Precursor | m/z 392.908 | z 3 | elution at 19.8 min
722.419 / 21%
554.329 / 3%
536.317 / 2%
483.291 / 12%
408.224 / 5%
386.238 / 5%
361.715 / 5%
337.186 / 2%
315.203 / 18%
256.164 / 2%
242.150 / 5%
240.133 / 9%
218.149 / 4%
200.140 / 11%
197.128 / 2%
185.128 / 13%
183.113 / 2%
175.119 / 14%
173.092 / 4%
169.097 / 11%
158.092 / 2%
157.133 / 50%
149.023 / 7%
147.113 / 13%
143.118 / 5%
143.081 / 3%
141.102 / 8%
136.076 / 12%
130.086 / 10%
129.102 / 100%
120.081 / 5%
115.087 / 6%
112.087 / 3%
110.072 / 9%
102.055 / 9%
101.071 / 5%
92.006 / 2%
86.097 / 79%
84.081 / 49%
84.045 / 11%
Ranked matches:
  ALAAKPAAPAPAK	99%
Mods: none | Monoisotopic mass: 1175.7026 Da | Order not fixed by the main ion series: A1-L2, A4-K5, P6-A7
Peak identities:
y1 +K: 147.113
y2 +A: 218.149
y3 +P: 315.203
y4 +A: 386.238
y5 +P: 483.291
y5^2: 242.150
y6 +A: 554.329
y8 +PA: 722.419
y8^2: 361.715
b2 +AL: 185.128
b3 +A: 256.164
y1-H2O: 129.102
y1-NH3: 130.086
y2-H2O: 200.140
a2: 157.133
internal AA-CO: 115.087
internal PA-CO: 141.102
internal AA: 143.081
internal PA: 169.097
internal PAA: 240.133
internal PAAP: 337.186
internal PAAPA: 408.224
imm. K-NH3: 84.081
imm. L/I: 86.097

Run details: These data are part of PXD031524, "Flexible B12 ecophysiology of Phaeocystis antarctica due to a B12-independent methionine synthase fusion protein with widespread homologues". Organism: Phaeocystis antarctica. The study examines how the Antarctic haptophyte Phaeocystis antarctica responds to a matrix of iron and vitamin B12 conditions, testing whether it requires B12. Cultures were analysed by label-free shotgun proteomics with proteogenomics, which detected a B12-independent methionine synthase fusion protein (MetE-fusion). The protein sample was treated with trypsin for digestion. The instrument in this experiment was Q Exactive.